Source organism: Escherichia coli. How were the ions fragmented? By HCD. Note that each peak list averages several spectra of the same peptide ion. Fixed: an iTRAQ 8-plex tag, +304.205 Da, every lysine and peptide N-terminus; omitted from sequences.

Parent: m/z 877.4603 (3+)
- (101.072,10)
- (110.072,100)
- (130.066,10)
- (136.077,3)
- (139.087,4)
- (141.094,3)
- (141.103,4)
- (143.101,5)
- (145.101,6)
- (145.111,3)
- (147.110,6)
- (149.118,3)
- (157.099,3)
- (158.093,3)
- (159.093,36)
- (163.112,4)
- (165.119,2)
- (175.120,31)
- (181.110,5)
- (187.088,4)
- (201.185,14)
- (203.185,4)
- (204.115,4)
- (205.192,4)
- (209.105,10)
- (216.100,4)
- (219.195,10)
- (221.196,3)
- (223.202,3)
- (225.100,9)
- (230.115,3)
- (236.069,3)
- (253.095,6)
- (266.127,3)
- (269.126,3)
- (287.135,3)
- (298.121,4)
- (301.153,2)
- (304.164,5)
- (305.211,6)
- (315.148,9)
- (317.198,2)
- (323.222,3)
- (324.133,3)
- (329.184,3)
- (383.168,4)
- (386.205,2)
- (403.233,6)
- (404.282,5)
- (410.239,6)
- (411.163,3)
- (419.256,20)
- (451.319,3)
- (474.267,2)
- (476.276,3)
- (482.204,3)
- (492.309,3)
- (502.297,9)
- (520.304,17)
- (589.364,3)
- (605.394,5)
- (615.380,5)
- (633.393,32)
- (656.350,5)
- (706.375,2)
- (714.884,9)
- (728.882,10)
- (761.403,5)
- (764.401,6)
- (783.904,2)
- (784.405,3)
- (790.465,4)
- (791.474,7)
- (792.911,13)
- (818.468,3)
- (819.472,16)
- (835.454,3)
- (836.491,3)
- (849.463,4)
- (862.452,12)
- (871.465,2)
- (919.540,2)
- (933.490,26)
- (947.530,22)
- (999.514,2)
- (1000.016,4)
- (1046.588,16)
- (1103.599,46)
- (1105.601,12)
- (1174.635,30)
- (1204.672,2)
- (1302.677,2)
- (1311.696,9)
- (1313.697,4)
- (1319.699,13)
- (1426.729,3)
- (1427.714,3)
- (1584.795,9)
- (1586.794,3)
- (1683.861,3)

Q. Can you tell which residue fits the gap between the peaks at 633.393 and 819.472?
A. Between the peaks lies a gap of 186.079, matching tryptophan (W), for which the residue mass is 186.079.

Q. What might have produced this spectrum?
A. NTLWQVGTDHAGIATQMVVER
Probability correct: 0.99

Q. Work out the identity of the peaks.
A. imm Q (101.072) | imm H (110.072) | int. VG (157.099) | y1-NH3 (158.093) | imm W (159.093) | y1 (175.120) | int. HA-CO (181.110) | int. HA (209.105) | int. DH-CO (225.100) | int. TQ (230.115) | int. DH (253.095) | int. HAG (266.127) | y2-NH3 (287.135) | int. ATQ (301.153) | y2 (304.164) | whole tag (305.211) | int. WQ (315.148) | int. DHA (324.133) | y3-NH3 (386.205) | y3 (403.233) | int. GTDH (411.163) | b1 (419.256) | a2 (492.309) | y4 (502.297) | b2 (520.304) | a3 (605.394) | b3-H2O (615.380) | b3 (633.393) | y12^2+ (656.350) | b10^2+ (728.882) | y6 (761.403) | b11^2+ (764.401) | b12-H2O^2+ (783.904) | b12-NH3^2+ (784.405) | a4 (791.474) | b12^2+ (792.911) | b4 (819.472) | b13^2+ (849.463) | y7 (862.452) | precursor-H2O^3+ (871.465) | a5 (919.540) | y8 (933.490) | b5 (947.530) | y11 (1174.635) | b8 (1204.672) | b9-NH3 (1302.677) | y12 (1311.696) | b9 (1319.699) | y13 (1426.729) | y13 13C (1427.714) | y16 (1683.861)